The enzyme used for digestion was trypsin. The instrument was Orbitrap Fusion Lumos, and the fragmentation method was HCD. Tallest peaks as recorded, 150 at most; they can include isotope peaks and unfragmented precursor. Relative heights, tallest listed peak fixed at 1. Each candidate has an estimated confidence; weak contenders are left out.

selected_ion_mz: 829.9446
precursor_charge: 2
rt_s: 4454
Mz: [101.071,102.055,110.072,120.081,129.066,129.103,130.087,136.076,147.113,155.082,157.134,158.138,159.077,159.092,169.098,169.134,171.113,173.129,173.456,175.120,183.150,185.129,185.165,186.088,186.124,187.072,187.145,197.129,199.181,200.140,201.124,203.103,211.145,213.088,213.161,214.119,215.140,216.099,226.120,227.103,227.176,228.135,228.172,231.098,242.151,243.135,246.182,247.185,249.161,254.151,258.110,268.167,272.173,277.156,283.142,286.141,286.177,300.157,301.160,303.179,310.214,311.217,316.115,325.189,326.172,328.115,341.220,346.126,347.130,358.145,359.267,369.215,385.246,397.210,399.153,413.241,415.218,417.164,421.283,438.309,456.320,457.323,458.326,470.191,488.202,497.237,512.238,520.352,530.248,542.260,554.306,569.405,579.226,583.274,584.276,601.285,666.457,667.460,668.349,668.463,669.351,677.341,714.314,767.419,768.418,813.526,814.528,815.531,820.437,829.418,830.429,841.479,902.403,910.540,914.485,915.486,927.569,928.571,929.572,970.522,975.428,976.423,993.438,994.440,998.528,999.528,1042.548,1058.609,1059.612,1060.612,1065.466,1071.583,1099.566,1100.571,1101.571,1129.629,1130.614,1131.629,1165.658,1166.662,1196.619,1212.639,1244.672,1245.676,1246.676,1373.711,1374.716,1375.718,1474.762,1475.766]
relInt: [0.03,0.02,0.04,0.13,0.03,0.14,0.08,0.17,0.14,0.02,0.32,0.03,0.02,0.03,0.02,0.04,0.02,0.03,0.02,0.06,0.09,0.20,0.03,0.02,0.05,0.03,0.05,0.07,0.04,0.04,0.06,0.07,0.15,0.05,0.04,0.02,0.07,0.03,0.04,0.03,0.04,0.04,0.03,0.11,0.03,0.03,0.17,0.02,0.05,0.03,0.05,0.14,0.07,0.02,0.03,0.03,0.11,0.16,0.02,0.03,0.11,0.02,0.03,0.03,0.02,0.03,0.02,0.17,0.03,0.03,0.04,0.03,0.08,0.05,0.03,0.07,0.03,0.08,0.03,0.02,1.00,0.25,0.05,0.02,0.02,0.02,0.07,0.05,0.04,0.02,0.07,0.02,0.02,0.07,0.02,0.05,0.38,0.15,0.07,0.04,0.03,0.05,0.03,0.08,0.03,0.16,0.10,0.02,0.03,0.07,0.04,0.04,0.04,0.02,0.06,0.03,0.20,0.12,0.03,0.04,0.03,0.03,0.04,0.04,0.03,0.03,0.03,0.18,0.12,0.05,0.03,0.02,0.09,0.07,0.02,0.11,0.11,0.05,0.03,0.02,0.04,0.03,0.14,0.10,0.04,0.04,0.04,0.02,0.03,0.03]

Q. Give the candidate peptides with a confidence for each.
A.
1. ALTEDAMNFPIPLVK, 99%

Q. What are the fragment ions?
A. immonium E 102.055 | immonium F 120.081 | y_1-H2O 129.103 | y_1-NH3 130.087 | y_1 147.113 | a_2 157.134 | a_2 iso1 158.138 | int DA-CO 159.077 | int PI-CO 183.150 | b_2 185.129 | int LV-CO 185.165 | int DA 187.072 | int LT-CO 187.145 | int LT-H2O 197.129 | int TE-CO 203.103 | int PI 211.145 | int TE-H2O 213.088 | int LV 213.161 | int LT 215.140 | y_2-H2O 228.172 | int TE 231.098 | y_2 246.182 | y_2 iso1 247.185 | b_3-H2O 268.167 | b_3 286.177 | int PLV 310.214 | int PLV iso1 311.217 | int EDA 316.115 | int TED-H2O 328.115 | int TED 346.126 | int TED iso1 347.130 | y_3 359.267 | b_4-H2O 397.210 | b_4 415.218 | int TEDA 417.164 | int PIPL 421.283 | y_4-H2O 438.309 | y_4 456.320 | y_4 iso1 457.323 | y_4 iso2 458.326 | b_5-H2O 512.238 | int PIPLV 520.352 | b_5 530.248 | y_5 569.405 | b_6-H2O 583.274 | b_6-H2O iso1 584.276 | b_6 601.285 | y_6 666.457 | y_6 iso1 667.460 | y_6 iso2 668.463 | b_7-H2O 714.314 | y_7 813.526 | y_7 iso1 814.528 | y_7 iso2 815.531 | y_8-NH3 910.540 | y_8 927.569 | y_8 iso1 928.571 | y_8 iso2 929.572 | b_9-H2O 975.428 | b_9-H2O iso1 976.423 | b_9 993.438 | b_9 iso1 994.440 | y_9 1058.609 | y_9 iso1 1059.612 | y_9 iso2 1060.612 | y_11 1244.672 | y_11 iso1 1245.676 | y_11 iso2 1246.676 | y_12 1373.711 | y_12 iso1 1374.716 | y_12 iso2 1375.718 | y_13 1474.762 | y_13 iso1 1475.766

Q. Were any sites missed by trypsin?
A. No, none.

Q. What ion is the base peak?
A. Identity of m/z 456.320: y_4 - the last 4 residues (PLVK), charge 1+.